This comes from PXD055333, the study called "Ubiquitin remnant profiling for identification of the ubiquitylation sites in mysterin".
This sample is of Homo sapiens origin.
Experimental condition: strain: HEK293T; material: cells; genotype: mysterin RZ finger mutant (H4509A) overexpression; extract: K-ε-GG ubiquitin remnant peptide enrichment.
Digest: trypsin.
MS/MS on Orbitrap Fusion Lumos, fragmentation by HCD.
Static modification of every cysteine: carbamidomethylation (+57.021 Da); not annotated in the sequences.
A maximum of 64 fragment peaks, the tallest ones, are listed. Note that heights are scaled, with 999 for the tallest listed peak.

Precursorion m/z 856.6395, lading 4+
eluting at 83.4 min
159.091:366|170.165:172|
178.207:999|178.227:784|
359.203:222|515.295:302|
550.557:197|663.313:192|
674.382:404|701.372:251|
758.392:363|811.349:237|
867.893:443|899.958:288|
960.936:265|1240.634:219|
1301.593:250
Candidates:
- K[GG]QEVPHDGPMCDLLWSDPEDTTGWGVSPR: 0.90
Mods: a diglycine remnant of ubiquitin on K1; Calculated mass: 3422.5296 Da; Precursor mass error: -0.2 ppm; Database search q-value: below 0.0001; Protein match: Serine/threonine-protein phosphatase 4 catalytic subunit (PPP4C, P60510); Species: Homo sapiens; Neutral mass: 3422.529 Da; Residues whose order the peaks leave open: K1-L13, S16-D17, P18-T22, G25-V26, S27-R29
Annotated peaks: 159.09 = imm. W, 359.20 = y3, 515.30 = y5, 701.37 = y6, 758.39 = y7, 811.35 = b13++, 867.89 = b14++, 960.94 = b15++, 1301.59 = y12